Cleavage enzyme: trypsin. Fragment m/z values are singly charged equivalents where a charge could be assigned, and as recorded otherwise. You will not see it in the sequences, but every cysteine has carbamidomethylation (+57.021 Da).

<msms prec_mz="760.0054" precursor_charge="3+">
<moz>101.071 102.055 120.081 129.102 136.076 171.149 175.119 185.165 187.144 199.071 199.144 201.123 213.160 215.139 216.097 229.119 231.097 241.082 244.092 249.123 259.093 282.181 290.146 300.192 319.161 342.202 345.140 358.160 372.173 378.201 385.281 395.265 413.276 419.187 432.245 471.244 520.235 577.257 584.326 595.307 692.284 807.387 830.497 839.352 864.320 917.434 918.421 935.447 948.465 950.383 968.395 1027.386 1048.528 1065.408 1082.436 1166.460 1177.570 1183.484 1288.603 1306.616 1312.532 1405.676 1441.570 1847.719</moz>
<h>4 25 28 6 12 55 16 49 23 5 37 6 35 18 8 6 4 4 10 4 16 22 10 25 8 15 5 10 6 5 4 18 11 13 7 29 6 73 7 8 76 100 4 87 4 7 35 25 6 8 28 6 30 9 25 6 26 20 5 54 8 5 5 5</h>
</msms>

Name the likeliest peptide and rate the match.
VVTIYSSSEETNEFDGTEDR (prob. 99%)

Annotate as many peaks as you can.
E immonium at 102.055, F immonium at 120.081, Y immonium at 136.076, a2 at 171.149, y1 at 175.119, internal TI-CO at 187.144, b2 at 199.144, internal VT at 201.123, internal TI at 215.139, internal TN at 216.097, internal ET at 231.097, internal EE-H2O at 241.082, internal NE at 244.092, internal EE at 259.093, b3-H2O at 282.181, y2 at 290.146, b3 at 300.192, internal ETN at 345.140, internal TIY at 378.201, a4 at 385.281, b4-H2O at 395.265, b4 at 413.276, y3 at 419.187, y4 at 520.235, y5 at 577.257, y6 at 692.284, y7 at 839.352, b9-H2O at 948.465, y8-H2O at 950.383, y8 at 968.395, y9-NH3 at 1065.408, y9 at 1082.436, y10-NH3 at 1166.460, y10 at 1183.484, y11 at 1312.532, y12 at 1441.570, y16-H2O at 1847.719

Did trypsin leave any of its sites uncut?
No.

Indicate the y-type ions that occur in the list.
y1, y2, y3, y4, y5, y6, y7, y8, y9, y10, y11 and y12.

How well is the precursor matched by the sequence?
The deviation from the calculated m/z of 760.0046 is +1.0 ppm.

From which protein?
KH domain-containing protein At4g18375 (LOC104215751, A0A1U7V720, Nicotiana sylvestris), residues 89 to 108 (other genes whose proteins hold it: 1).